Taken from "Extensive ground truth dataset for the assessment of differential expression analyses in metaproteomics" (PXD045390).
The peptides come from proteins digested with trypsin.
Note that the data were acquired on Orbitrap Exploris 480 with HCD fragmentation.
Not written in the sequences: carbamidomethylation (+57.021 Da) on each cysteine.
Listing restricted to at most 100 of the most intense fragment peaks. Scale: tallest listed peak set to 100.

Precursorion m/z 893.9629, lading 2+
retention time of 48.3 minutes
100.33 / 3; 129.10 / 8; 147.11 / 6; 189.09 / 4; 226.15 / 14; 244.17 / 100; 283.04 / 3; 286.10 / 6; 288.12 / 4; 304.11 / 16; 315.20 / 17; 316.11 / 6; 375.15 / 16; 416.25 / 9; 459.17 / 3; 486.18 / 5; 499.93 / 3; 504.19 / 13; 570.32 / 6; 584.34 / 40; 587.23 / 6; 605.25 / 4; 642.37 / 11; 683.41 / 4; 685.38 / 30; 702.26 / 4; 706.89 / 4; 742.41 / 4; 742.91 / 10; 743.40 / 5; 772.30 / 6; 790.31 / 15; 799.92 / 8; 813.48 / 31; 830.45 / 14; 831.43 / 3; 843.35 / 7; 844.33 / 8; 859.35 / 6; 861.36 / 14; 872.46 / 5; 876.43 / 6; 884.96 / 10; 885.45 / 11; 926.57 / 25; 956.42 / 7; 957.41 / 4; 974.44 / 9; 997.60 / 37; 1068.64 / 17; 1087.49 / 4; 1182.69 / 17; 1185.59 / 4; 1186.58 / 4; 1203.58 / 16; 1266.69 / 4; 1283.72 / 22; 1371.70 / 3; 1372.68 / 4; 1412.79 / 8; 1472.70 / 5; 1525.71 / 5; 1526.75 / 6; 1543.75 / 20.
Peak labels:
m/z 147.11: y1
m/z 244.17: y2
m/z 315.20: y3
m/z 416.25: y4
m/z 584.34: y6
m/z 685.38: y7
m/z 813.48: y8
m/z 926.57: y9
m/z 997.60: y10
m/z 1068.64: y11
m/z 1182.69: y12
m/z 1283.72: y13
m/z 642.37: y13(2+)
m/z 1412.79: y14
m/z 706.89: y14(2+)
m/z 742.41: y15(2+)
m/z 799.92: y16(2+)
m/z 189.09: b2
m/z 304.11: b3
m/z 375.15: b4
m/z 504.19: b5
m/z 605.25: b6
m/z 790.31: b8
m/z 861.36: b9
m/z 974.44: b10
m/z 1203.58: b12
m/z 1472.70: b15
m/z 1543.75: b16
m/z 129.10: y1-18
m/z 226.15: y2-18
m/z 1266.69: y13-17
m/z 286.10: b3-18
m/z 486.18: b5-18
m/z 587.23: b6-18
m/z 702.26: b7-17
m/z 772.30: b8-18
m/z 843.35: b9-18
m/z 844.33: b9-17
m/z 956.42: b10-18
m/z 957.41: b10-17
m/z 1185.59: b12-18
m/z 1526.75: b16-17
m/z 884.96: prec-18(2+)
m/z 885.45: prec-17(2+)
m/z 288.12: TDA internal
m/z 316.11: DAE internal
Rank 1: STDAETNAALKTPATAPK
ID confidence: 0.99
Theoretical neutral mass: 1785.9109 Da; Mass error: +0.2 ppm; Intensity explained: 87%; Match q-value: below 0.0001; Precursor neutral mass: 1785.911 Da; Residues the ladder does not order: S1-T2, P13-A14